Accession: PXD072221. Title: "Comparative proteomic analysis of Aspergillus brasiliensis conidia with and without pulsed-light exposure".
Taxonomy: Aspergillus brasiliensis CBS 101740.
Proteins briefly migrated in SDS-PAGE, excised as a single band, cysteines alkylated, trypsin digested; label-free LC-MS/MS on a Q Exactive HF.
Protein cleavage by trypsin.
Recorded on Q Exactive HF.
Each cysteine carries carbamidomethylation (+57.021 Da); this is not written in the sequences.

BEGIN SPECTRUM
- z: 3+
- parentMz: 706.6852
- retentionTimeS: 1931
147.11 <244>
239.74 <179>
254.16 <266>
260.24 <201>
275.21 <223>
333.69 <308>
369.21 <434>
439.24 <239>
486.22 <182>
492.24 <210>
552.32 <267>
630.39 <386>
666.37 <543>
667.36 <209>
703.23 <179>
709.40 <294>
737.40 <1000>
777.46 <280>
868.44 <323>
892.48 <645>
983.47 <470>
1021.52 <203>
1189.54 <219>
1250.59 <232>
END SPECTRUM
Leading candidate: RPGQINAMDNEDFANAVKK [near certain, 99%]
Chemical formula: C89H144N28O30S
Calculated monoisotopic mass: 2117.0324 Da
Precursor error: +0.7 ppm
Explained intensity: 85%
Protein match: Isochorismatase-like domain-containing protein (ASPBRDRAFT_66469, A0A1L9UFA3)
Position in protein: 84-102
Neutral mass: 2117.034 Da
Matched peaks: 147.11: y(1); 275.21: y(2); 630.39: y(6); 777.46: y(7); 892.48: y(8); 1021.52: y(9); 1250.59: y(11); 254.16: b(2); 439.24: b(4); 552.32: b(5); 666.37: b(6); 333.69: b(6) 2+; 737.40: b(7); 369.21: b(7) 2+; 868.44: b(8); 983.47: b(9); 492.24: b(9) 2+; 709.40: a(7)